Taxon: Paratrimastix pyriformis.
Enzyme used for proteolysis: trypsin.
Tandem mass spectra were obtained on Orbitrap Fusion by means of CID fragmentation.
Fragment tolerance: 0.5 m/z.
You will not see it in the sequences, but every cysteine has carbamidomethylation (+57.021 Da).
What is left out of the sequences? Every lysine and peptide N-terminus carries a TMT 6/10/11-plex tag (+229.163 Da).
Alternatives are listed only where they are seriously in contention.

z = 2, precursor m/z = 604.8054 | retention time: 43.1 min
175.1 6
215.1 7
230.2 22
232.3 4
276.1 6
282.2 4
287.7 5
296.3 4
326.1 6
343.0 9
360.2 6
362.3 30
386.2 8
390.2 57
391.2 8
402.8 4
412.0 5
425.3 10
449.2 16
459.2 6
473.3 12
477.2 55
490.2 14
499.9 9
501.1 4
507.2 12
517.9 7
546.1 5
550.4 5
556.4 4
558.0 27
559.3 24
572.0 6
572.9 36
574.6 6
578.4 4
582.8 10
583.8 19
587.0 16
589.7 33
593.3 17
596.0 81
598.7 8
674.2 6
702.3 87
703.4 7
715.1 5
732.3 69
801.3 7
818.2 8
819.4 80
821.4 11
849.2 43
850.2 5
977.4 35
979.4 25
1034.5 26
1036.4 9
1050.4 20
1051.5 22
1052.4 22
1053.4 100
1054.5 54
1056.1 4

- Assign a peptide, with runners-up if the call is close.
  CSPQFQGR
Reliability: very strong

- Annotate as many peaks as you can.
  {"y1": 175.1, "y2-17": 215.1, "y3": 360.2, "a1": 362.3, "b1": 390.2, "b1 isotope": 391.2, "a2": 449.2, "b2-18": 459.2, "b2": 477.2, "y4-17": 490.2, "y4": 507.2, "parent-18(2+)": 596.0, "b4": 702.3, "b4 isotope": 703.4, "y6": 732.3, "y7-18": 801.3, "y7": 819.4, "a5": 821.4, "b5": 849.2, "b5 isotope": 850.2, "b6": 977.4, "b7": 1034.5}

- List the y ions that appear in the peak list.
  y1, y3, y4, y6 and y7.